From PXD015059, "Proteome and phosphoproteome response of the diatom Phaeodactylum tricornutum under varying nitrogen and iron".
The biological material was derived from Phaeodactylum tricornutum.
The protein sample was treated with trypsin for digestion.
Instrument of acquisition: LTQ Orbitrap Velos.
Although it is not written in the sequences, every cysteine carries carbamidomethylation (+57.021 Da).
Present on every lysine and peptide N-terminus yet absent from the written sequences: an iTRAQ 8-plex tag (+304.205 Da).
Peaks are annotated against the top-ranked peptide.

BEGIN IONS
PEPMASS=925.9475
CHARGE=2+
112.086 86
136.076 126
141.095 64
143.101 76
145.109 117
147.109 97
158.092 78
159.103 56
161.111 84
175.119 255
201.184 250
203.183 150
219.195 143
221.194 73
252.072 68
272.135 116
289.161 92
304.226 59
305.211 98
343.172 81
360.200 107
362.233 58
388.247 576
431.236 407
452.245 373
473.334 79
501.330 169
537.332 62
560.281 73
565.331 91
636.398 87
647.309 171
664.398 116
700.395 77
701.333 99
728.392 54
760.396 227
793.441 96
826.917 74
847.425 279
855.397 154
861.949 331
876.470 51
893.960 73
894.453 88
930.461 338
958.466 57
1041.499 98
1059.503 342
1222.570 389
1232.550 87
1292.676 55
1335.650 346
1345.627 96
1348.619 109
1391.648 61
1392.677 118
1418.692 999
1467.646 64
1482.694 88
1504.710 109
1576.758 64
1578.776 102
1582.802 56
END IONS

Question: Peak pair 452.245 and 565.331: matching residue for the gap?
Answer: A difference of 113.086 is observed; it matches leucine or isoleucine (L/I), residue mass 113.084.

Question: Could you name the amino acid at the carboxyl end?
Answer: Arginine, symbol R.

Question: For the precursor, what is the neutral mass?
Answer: Multiplying (m/z − 1.00728) by 2 gives a neutral mass of 1849.880 Da.

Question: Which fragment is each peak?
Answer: 112.086 [imm R-NH3], 136.076 [imm Y], 158.092 [y1-NH3], 175.119 [y1], 272.135 [y3-NH3], 289.161 [y3], 305.211 [cleaved tag], 343.172 [y4-NH3], 360.200 [y4], 431.236 [y5], 452.245 [b1], 501.330 [b2-CH4SO], 537.332 [a2], 560.281 [y6], 565.331 [b2], 647.309 [y7], 664.398 [b3-CH4SO], 700.395 [a3], 728.392 [b3], 760.396 [y8], 793.441 [b4-CH4SO], 847.425 [y9], 930.461 [y10-CH4SO], 1059.503 [y11-CH4SO], 1222.570 [y12-CH4SO], 1335.650 [y13-CH4SO]

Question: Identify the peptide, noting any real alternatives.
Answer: M[Oxidation]LYEM[Oxidation]SLSEAAGGR - confident

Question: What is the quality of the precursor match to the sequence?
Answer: Theoretical m/z = 925.9501, thus error = -2.8 ppm.

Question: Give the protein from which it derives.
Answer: Translin (PTTT1_LOCUS44664, A0A8J9T4E7), residues 463 to 476.

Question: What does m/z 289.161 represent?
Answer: The ion at m/z 289.161 is y3, corresponding to the last 3 residues (GGR), charge 1+.